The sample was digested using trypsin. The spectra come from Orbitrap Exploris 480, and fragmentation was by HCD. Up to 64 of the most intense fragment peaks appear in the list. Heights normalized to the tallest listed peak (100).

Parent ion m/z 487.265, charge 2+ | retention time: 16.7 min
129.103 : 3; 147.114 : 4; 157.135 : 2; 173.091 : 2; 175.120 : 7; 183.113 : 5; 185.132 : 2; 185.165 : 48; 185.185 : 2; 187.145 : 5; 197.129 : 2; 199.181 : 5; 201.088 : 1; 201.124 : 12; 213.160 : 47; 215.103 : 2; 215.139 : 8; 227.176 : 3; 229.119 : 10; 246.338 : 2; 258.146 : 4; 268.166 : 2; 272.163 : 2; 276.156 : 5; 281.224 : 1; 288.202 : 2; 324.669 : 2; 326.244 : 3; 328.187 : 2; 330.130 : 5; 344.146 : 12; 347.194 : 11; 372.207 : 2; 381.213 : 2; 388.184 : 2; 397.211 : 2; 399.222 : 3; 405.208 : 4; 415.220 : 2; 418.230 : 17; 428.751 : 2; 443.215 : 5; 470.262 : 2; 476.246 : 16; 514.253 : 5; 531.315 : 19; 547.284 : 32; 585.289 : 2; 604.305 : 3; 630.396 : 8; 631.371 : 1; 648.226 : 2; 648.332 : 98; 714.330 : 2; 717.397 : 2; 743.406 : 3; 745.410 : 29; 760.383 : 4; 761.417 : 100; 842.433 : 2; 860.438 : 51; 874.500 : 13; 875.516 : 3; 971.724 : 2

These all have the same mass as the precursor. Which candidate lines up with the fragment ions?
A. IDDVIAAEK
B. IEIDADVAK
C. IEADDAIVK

Best fit: A
b and y ions matched: 10 for A, 2 for B and 2 for C.

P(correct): 99%
Assignments:
ion	m/z
y1-H2O	129.10
y1	147.11
a2	201.12
b2	229.12
y2-H2O	258.15
y2	276.16
int(DVI)	328.19
int(DDV)	330.13
b3	344.15
y3	347.19
int(DVIA)	399.22
a4	415.22
y4	418.23
b4	443.22
y5	531.32
y7	745.41
y8-H2O	842.43
y8	860.44
Probably mixed in: VLITAATER, charge 2, m/z 487.29; its peaks: y1 175.12, b2 213.16, b3 326.24, y3 405.21, y4 476.25, y5 547.28, y6 648.33, y7 761.42, y8 874.50